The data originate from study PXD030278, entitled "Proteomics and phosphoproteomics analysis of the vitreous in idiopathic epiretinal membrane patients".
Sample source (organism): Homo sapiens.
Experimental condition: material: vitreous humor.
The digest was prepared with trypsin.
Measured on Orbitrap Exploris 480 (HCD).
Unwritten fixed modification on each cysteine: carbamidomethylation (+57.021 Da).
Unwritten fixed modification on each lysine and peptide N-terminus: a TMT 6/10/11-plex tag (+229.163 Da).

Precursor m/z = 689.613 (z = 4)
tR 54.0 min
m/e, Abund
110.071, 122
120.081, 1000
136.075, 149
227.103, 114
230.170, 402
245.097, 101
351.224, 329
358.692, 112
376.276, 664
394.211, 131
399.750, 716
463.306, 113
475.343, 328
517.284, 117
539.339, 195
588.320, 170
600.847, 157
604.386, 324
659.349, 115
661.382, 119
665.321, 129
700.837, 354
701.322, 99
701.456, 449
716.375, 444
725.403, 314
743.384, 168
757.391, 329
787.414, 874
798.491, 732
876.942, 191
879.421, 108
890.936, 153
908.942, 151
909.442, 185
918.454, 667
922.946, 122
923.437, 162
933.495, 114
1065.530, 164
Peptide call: GTEAAGAMFLEAIPM[+15.9949]SIPPEVK plus a sodium ion in place of a proton (+21.982 Da), site not determined (75%); GTEAAGAMFLEAIP[+15.9949]MSIPPEVK plus a sodium ion in place of a proton (+21.982 Da), site not determined (15%)
The peaks do not settle the modification site.
Peak assignments, taking the likeliest candidate: 120.081 = imm. F; 227.103 = internal PE; 230.170 = tag ion; 245.097 = internal PM[+15.9949]; 351.224 = y4 2+; 376.276 = y1; 399.750 = y5 2+; 475.343 = y2; 517.284 = b3; 588.320 = b4; 604.386 = y3; 716.375 = b6; 787.414 = b7; 798.491 = y5; 918.454 = b8; 1065.530 = b9